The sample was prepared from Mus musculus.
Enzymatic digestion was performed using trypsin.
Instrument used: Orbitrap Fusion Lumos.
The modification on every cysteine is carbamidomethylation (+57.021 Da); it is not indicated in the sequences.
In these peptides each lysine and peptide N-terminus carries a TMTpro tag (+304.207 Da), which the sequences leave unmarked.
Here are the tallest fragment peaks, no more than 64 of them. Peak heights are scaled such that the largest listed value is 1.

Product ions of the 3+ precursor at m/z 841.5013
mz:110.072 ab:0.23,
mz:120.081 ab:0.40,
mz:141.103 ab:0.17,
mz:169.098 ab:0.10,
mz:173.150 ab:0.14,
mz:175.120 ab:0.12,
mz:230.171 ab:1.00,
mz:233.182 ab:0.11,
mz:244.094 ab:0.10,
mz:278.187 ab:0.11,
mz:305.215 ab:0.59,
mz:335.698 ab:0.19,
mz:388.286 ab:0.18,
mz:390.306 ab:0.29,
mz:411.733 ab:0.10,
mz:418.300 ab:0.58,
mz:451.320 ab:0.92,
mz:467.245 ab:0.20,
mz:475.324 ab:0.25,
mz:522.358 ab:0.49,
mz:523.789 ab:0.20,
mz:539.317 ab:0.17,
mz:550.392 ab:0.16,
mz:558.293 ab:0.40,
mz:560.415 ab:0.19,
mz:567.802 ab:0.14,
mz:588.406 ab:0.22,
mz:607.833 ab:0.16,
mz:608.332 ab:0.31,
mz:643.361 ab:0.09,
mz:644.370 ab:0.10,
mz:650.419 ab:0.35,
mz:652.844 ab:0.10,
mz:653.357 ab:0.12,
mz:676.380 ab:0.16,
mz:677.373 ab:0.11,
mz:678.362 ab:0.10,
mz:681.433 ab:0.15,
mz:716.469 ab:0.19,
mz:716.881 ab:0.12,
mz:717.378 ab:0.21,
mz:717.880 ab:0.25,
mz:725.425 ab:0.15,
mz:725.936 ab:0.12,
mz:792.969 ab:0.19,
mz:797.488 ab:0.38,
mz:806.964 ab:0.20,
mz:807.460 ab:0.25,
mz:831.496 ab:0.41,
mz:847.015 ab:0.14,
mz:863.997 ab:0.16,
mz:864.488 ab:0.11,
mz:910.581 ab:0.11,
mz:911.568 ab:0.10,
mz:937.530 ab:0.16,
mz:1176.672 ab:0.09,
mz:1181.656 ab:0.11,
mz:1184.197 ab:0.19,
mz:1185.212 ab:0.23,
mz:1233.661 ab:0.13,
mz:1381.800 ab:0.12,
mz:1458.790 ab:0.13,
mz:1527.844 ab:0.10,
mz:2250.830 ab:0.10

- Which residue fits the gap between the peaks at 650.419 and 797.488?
  A residue mass of 147.068, that of phenylalanine (F), matches the observed gap of 147.069.

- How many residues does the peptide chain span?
  14 residues in total.

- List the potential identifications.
  LGLQDGKEYLFQAK, 0.99

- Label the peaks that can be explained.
    451.320 y1
  522.358 y2
  650.419 y3
  797.488 y4
  910.581 y5
  418.300 b1
  475.324 b2
  588.406 b3
  716.469 b4
  831.496 b5
  725.425 b8++
  806.964 b9++
  390.306 a1
  560.415 a3
  120.081 immonium F
  305.215 whole tag
  807.460 b9++ isotope

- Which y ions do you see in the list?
  y1, y2, y3, y4 and y5.

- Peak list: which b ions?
  b1, b2, b3, b4, b5, b8 and b9.

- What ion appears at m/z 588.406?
  The signal at m/z 588.406 corresponds to b3, namely the first 3 residues (LGL), charge 1+.

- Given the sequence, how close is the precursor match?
  Calculated m/z: 841.4981; error: +3.8 ppm.